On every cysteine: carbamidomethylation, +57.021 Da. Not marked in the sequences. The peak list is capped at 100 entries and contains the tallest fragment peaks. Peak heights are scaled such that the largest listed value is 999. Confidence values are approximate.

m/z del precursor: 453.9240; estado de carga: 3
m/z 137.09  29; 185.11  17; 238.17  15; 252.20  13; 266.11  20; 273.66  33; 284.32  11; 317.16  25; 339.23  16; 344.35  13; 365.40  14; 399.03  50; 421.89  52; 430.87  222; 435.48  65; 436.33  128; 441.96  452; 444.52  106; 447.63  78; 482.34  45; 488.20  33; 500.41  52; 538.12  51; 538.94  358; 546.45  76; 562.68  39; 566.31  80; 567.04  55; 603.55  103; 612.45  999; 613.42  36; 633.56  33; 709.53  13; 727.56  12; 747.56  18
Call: K(+8)FTDLNSPQK(+8)R(+10), confident
Molecular formula: C40[13C]18H96N10[15N]8O18
Precursor error: -1.1 ppm
Explained intensity: 59%
Bond coverage: 6 of 10
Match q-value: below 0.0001
From protein: Small ribosomal subunit protein uS12 (rpsL, A6QEJ7)
Organism: Staphylococcus aureus
Peak identities: 546.45: y4, 633.56: y5, 317.16: y5^2+, 747.56: y6, 430.87: y7^2+, 538.94: y9^2+, 612.45: y10^2+, 500.41: b4, 727.56: b6, 421.89: y7-H2O^2+, 603.55: y10-H2O^2+, 482.34: b4-H2O

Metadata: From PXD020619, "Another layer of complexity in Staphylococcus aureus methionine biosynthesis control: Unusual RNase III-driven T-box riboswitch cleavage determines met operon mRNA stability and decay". The sample derives from Staphylococcus aureus subsp. aureus str. Newman. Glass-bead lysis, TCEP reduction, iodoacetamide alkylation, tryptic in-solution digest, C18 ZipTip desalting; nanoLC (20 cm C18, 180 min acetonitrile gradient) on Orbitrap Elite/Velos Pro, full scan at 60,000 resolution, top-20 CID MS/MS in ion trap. Conditions of this sample: strain: Newman; material: cells; medium: chemically defined medium without methionine; treatment: methionine addition after methionine deprivation; dose: 10 mM methionine. Digest: trypsin. Fragment tolerance: 0.5 m/z.